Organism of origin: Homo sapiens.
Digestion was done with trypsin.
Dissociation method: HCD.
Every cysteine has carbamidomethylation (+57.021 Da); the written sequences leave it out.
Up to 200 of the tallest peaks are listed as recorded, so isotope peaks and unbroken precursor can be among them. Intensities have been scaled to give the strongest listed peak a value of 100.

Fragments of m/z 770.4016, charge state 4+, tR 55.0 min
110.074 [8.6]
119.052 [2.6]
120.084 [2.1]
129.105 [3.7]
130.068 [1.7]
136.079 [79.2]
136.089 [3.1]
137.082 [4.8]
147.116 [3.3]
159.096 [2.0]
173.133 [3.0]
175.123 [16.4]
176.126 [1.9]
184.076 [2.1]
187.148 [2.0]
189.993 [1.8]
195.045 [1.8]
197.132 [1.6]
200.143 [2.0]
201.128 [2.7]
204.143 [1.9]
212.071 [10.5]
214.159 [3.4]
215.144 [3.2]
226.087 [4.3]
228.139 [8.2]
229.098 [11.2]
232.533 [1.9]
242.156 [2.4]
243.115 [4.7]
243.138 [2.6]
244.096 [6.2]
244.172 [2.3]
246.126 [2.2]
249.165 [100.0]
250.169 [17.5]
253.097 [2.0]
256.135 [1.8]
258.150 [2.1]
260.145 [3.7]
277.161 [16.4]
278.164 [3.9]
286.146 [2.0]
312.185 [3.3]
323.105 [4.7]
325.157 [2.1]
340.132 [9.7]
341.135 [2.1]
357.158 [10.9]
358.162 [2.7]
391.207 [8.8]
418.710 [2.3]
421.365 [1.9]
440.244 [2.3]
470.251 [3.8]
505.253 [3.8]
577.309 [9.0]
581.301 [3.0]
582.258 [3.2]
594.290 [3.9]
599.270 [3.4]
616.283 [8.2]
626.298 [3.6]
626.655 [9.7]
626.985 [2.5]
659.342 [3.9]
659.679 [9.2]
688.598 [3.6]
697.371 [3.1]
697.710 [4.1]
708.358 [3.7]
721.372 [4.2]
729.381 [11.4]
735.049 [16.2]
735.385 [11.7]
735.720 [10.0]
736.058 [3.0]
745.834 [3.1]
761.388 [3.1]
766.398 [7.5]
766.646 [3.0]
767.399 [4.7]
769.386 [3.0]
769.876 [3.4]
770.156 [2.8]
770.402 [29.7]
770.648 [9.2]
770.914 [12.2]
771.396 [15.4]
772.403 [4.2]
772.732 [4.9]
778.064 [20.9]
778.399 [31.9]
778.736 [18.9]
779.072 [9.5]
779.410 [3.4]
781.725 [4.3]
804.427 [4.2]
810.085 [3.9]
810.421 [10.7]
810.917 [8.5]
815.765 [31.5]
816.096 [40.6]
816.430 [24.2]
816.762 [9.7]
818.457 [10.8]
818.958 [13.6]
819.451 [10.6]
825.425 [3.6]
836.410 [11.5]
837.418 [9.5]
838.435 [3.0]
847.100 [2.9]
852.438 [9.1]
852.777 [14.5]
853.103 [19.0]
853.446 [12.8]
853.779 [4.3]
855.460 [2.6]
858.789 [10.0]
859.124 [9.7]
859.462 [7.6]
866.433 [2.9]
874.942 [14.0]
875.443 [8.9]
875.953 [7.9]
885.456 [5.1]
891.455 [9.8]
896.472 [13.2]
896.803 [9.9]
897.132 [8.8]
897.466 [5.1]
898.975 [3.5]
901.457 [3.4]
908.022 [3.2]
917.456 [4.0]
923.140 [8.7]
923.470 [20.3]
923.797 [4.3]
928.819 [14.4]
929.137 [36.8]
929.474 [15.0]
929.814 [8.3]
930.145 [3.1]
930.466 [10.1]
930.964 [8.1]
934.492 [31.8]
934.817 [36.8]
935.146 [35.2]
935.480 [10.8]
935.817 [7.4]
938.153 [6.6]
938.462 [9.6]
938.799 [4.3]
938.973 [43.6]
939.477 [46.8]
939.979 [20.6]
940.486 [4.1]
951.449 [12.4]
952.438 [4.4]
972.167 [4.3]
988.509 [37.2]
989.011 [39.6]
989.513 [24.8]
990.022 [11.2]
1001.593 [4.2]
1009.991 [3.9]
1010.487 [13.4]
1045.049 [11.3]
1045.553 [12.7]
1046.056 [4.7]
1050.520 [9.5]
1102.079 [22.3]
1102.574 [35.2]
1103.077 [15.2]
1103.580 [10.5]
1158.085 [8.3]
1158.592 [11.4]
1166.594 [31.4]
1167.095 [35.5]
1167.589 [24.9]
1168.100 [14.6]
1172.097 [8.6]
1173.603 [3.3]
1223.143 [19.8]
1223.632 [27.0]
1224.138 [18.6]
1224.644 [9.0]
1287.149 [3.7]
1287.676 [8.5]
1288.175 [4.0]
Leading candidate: YINNQLENLVQEYRAAQAQLSEAKER
Posterior probability: 0.60
Observed mass: 3077.577 Da
Assigned peaks:
Y immonium: 136.079
Y immonium isotope: 137.082
y1: 175.123
y1 isotope: 176.126
a2: 249.165
a2 isotope: 250.169
b2: 277.161
b2 isotope: 278.164
b3: 391.207
b4: 505.253
b5-NH3: 616.283
y16 3+: 626.655
y16 3+ isotope: 626.985
y17 3+: 659.679
y18 3+: 697.371
y18 3+ isotope: 697.710
y13 2+: 729.381
p 4+: 770.402
p 4+ isotope: 770.648
y22 3+: 858.789
y22 3+ isotope: 859.124
y22 3+ 2nd isotope: 859.462
y15-H2O 2+: 866.433
b9: 1102.574
b9 isotope: 1103.580
y20-H2O 2+: 1158.085
y20-H2O 2+ isotope: 1158.592
b20-NH3 2+: 1172.097
y22 2+: 1287.676
y22 2+ isotope: 1288.175